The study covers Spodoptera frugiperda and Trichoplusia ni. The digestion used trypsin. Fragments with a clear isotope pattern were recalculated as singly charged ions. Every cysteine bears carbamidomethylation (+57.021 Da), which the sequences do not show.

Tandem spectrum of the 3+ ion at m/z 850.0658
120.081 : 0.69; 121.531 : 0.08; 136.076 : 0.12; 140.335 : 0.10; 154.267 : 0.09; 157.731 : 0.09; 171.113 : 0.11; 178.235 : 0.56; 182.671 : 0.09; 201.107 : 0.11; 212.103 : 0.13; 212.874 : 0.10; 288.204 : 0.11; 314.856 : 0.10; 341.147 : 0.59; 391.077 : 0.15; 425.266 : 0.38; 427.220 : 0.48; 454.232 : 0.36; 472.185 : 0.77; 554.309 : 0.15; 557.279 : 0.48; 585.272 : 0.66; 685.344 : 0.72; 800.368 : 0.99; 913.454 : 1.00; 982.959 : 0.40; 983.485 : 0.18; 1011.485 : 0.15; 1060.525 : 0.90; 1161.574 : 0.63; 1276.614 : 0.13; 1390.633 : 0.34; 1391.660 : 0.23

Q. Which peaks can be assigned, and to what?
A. 288.204 [y2 +LR]; 425.266 [y3 +H]; 554.309 [y4 +E]; 685.344 [y5 +M]; 800.368 [y6 +D]; 913.454 [y7 +L]; 1060.525 [y8 +F]; 1161.574 [y9 +T]; 1276.614 [y10 +D]; 1390.633 [y11 +N]; 472.185 [b4]; 585.272 [b5 +I]; 1011.485 [b9]; 201.107 [a2]; 557.279 [a5]; 983.485 [a9]; 212.103 [internal-PN]; 341.147 [internal-PNE]; 427.220 [internal-PTLD]; 454.232 [internal-PNEI]; 120.081 [immonium F]

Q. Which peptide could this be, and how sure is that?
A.
1. MPNEIPTLDFNDTFLDMEHLR | confident, 99%

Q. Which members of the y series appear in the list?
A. y2, y3, y4, y5, y6, y7, y8, y9, y10 and y11.

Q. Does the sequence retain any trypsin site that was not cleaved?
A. Count: 0.